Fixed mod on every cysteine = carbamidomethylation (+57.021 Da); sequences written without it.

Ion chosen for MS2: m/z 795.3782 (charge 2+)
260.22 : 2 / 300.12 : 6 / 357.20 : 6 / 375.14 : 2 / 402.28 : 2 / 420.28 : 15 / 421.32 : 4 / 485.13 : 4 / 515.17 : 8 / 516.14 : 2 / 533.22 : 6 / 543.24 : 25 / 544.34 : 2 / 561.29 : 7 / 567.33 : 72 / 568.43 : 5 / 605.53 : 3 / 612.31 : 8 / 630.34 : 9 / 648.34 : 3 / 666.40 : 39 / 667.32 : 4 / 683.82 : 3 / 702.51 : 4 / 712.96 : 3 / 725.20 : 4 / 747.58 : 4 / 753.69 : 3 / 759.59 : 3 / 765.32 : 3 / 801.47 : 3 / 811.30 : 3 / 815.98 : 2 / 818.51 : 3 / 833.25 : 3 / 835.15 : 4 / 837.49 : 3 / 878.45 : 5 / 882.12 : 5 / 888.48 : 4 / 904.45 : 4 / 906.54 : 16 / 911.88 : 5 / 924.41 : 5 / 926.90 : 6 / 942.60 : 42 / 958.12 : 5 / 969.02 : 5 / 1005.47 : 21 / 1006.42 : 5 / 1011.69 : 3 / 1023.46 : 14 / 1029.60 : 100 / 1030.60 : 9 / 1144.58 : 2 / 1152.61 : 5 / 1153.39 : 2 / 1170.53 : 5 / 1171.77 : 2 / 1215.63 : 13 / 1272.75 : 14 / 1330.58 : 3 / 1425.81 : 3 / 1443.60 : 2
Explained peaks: 1029.60 y8, 567.33 y4, 942.60 y7, 666.40 y5, 543.24 b5-H2O, 1005.47 b9-H2O, 906.54 b8-H2O, 420.28 y3, 1023.46 b9, 1272.75 y10, 1215.63 y9, 1030.60 y8 iso1, 630.34 b6-H2O, 561.29 b5, 300.12 b3-H2O, 533.22 a5, 357.20 b4-H2O, 1170.53 b10, 568.43 y4 iso1, 1152.61 b10-H2O, 924.41 b8, 1006.42 b9-H2O iso1, 421.32 y3 iso1, 667.32 y5 iso1, 702.51 y11++, 1425.81 b12-H2O, 811.30 b7, 1330.58 b11, 375.14 b4, 544.34 b5-H2O iso1, 1443.60 b12, 260.22 y2, 402.28 y3-H2O
Putative peptide: EGMGWSYLVFCLK
Match probability: 99%
Elemental formula: C74H108N16O19S2; Mass error: +0.0 ppm; Matched intensity: 81%; Backbone bonds with an ion: 11 of 12; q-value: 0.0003; Taxon: Homo sapiens; Observed mass: 1588.742 Da

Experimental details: The sample originates from Homo sapiens. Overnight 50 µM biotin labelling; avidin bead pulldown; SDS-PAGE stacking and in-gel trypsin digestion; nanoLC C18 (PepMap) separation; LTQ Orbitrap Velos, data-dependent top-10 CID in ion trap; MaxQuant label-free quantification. Conditions of this sample: strain: MDA-MB-231; material: cells; extract: avidin pulldown of biotinylated proteins. The proteins had been digested by trypsin. Data acquired on LTQ Orbitrap Velos. Expect fragment mass errors of up to 0.5 m/z.